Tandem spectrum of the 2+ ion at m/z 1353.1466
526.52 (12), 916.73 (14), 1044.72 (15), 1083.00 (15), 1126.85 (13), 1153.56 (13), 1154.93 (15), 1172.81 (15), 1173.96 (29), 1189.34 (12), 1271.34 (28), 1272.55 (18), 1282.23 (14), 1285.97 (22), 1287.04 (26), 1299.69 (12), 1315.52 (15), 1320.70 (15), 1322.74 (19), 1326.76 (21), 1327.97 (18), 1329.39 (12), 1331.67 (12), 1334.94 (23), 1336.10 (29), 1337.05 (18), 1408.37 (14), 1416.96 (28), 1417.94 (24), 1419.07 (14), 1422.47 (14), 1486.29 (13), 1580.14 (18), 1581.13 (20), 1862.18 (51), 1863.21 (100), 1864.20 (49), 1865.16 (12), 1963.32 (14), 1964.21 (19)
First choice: AEEIVSNTPNAYMLQQFENPANPK
Probability: 0.90
Close rivals: none
PTMs: none
Matched intensity: 33%
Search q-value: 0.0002
Precursor neutral mass: 2704.279 Da
Residues whose order the peaks leave open: A1-V5, S6-N7, P9-A11, F17-N19, P20-K24
Labelled peaks:
526.52 12 y5
916.73 14 y8
1044.72 15 y9
1083.00 15 y19 2+
1126.85 13 b11
1153.56 13 n/a
1154.93 15 n/a
1172.81 15 y10
1173.96 29 n/a
1189.34 12 n/a
1271.34 28 n/a
1272.55 18 n/a
1282.23 14 n/a
1285.97 22 y11
1287.04 26 n/a
1299.69 12 n/a
1315.52 15 n/a
1320.70 15 n/a
1322.74 19 n/a
1326.76 21 n/a
1327.97 18 n/a
1329.39 12 n/a
1331.67 12 n/a
1334.94 23 n/a
1336.10 29 n/a
1337.05 18 n/a
1408.37 14 n/a
1416.96 28 y12
1417.94 24 y12 13C
1419.07 14 n/a
1422.47 14 n/a
1486.29 13 n/a
1580.14 18 y13
1581.13 20 y13 13C
1862.18 51 y16
1863.21 100 n/a
1864.20 49 n/a
1865.16 12 n/a
1963.32 14 y17
1964.21 19 y17 13C

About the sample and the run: The biological source of the sample is Selaginella moellendorffii. Recorded for this sample: run type: fraction series; material: green tissue; extract: native protein extract, size exclusion chromatography; fraction: SEC fraction 23. The proteins underwent trypsin digestion. The data come from Orbitrap Fusion Lumos. Fragment tolerance: 0.5 m/z.